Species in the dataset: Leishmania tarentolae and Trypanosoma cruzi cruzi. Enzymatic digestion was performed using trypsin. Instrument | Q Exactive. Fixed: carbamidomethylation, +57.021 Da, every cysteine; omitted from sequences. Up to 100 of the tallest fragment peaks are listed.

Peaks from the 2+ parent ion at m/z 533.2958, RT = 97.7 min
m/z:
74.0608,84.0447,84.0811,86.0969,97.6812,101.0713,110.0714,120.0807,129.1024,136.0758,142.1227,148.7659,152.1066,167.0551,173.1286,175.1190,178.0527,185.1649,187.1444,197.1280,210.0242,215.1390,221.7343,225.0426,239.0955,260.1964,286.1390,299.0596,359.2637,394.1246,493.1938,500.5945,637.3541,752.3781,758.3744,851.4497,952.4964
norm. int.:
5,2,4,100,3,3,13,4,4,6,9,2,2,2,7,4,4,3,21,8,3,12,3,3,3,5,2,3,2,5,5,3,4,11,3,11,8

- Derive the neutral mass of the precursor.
  1064.577 Da = 2 × (m/z − 1.00728).

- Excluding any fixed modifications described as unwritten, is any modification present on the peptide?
  No, none to report.

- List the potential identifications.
  ITVFTEDLK (0.98)

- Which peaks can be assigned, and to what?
  m/z 74.0608: imm(T)
m/z 84.0447: imm(E-H2O)
m/z 84.0811: imm(K-NH3)
m/z 86.0969: imm(L/I)
m/z 120.0807: imm(F)
m/z 129.1024: y1-H2O
m/z 187.1444: a2
m/z 197.1280: b2-H2O
m/z 215.1390: b2
m/z 260.1964: y2
m/z 493.1938: internal-FTED
m/z 752.3781: y6
m/z 851.4497: y7
m/z 952.4964: y8

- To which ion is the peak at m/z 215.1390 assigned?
  The signal at m/z 215.1390 corresponds to b2, namely the first 2 residues (IT), charge 1+.